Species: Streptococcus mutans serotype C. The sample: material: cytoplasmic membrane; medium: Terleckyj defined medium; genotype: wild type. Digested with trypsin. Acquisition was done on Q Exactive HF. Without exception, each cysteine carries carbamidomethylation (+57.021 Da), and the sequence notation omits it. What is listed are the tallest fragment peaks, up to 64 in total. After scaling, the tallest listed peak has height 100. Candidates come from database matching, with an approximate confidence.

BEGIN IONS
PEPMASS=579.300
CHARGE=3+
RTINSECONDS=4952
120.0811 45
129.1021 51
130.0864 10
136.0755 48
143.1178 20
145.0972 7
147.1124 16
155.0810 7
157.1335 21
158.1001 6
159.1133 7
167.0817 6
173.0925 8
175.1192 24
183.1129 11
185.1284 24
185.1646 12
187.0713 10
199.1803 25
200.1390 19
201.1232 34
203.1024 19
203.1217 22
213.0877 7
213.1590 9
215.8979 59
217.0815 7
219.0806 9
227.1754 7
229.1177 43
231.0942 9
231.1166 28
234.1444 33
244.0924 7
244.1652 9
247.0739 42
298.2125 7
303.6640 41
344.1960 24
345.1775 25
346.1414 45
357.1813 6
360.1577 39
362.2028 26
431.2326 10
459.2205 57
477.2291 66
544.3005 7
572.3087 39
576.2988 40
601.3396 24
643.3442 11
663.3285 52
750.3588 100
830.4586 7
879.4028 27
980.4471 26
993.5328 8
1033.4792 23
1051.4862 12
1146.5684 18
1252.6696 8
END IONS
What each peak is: 147.11 = y1 +K, 234.14 = y2 +S, 362.20 = y3 +Q, 477.23 = y4 +D, 576.30 = y5 +V, 663.33 = y6 +S, 750.36 = y7 +S, 879.40 = y8 +E, 980.45 = y9 +T, 1051.49 = y10 +A, 229.12 = b2 +ID, 360.16 = b3 +M, 572.31 = b5 +VI, 129.10 = y1-18, 130.09 = y1-17, 344.20 = y3-18, 345.18 = y3-17, 173.09 = y3-17^2, 459.22 = y4-18, 1033.48 = y10-18, 1146.57 = y11-18, 201.12 = a2, 157.13 = internal-LA-28, 185.13 = internal-LA, 185.16 = internal-VI-28, 199.18 = internal-IL-28, 203.12 = internal-MV-28, 213.16 = internal-VI, 217.08 = internal-ES, 219.08 = internal-DM-28, 227.18 = internal-IL, 231.12 = internal-MV, 244.09 = internal-DQ, 247.07 = internal-DM, 298.21 = internal-ILA, 346.14 = internal-DMV
Likeliest peptide: IDMVILATESSVDQSK
Certainty: firm
Chemical formula: C73H126N18O28S
Monoisotopic mass: 1734.8710 Da
Bonds covered: 13 of 15
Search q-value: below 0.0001
Protein's organism: Streptococcus mutans
Stretches of unproven order: I1-D2, V4-I5